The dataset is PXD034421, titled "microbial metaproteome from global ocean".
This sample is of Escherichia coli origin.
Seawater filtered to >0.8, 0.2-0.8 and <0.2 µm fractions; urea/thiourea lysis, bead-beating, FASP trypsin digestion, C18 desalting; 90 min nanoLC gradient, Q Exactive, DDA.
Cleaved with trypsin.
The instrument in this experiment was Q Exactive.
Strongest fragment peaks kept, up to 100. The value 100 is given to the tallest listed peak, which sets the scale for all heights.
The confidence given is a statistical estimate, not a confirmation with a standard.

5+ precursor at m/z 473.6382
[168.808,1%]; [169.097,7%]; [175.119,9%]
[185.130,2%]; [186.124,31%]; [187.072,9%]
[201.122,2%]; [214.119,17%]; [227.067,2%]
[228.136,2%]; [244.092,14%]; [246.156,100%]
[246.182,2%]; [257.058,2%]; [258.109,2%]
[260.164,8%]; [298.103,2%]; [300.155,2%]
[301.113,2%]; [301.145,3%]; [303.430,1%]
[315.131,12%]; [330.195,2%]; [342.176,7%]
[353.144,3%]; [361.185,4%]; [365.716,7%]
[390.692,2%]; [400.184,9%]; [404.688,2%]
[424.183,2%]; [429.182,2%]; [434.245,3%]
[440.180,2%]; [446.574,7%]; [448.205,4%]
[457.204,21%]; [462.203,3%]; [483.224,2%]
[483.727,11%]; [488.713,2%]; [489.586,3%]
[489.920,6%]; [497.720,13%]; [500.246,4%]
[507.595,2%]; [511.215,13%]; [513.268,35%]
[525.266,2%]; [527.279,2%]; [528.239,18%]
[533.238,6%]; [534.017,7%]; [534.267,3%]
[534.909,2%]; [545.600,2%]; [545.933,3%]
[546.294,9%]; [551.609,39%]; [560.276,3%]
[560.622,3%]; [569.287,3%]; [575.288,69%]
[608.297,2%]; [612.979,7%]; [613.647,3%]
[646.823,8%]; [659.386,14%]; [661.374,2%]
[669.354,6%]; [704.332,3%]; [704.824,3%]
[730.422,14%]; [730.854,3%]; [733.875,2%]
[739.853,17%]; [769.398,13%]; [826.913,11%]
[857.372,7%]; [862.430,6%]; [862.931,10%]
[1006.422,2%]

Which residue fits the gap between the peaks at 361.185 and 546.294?
gap=185.109; residue=lysine (K) with carbamidomethylation; residue mass=185.116

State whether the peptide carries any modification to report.
Yes (carbamidomethylation on K18).

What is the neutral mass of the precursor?
Using (m/z − 1.00728) × 5, the mass is 2363.155 Da.

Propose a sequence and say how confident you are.
NVQDAIADAEQRGEHALK[+57.0215]DAR
ID confidence: high, 90%

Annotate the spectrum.
175.119 y(1), 185.130 internal AI, 186.124 a(2), 187.072 internal DA, 214.119 b(2), 228.136 internal VQ, 244.092 internal QD, 246.156 y(2), 258.109 internal EQ, 300.155 internal DAI, 315.131 internal QDA, 330.195 y(5)++, 342.176 b(3), 361.185 y(3), 365.716 y(6)++, 434.245 y(7)++, 440.180 b(4)-NH3, 446.574 y(11)+++, 457.204 b(4), 489.586 y(12)+++, 500.246 a(5), 511.215 b(5)-NH3, 513.268 y(13)+++, 527.279 y(9)++, 528.239 b(5), 546.294 y(4), 551.609 y(14)+++, 575.288 y(15)+++, 612.979 y(16)+++, 659.386 y(5), 669.354 y(11)++, 730.422 y(6), 733.875 y(12)++, 769.398 y(13)++, 826.913 y(14)++, 862.430 y(15)++, 862.931 y(15)++ isotope

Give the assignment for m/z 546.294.
It is y(4) at m/z 546.294: the last 4 residues (KDAR), charge 1+.

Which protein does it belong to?
Keratin, type II cytoskeletal 2 epidermal (KRT2, P35908, Homo sapiens), residues 419 to 439.

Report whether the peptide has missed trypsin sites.
Yes, 1; the enzyme did not cut after R12.

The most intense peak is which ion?
m/z 246.156 is identified as y(2), representing the last 2 residues (AR), charge 1+.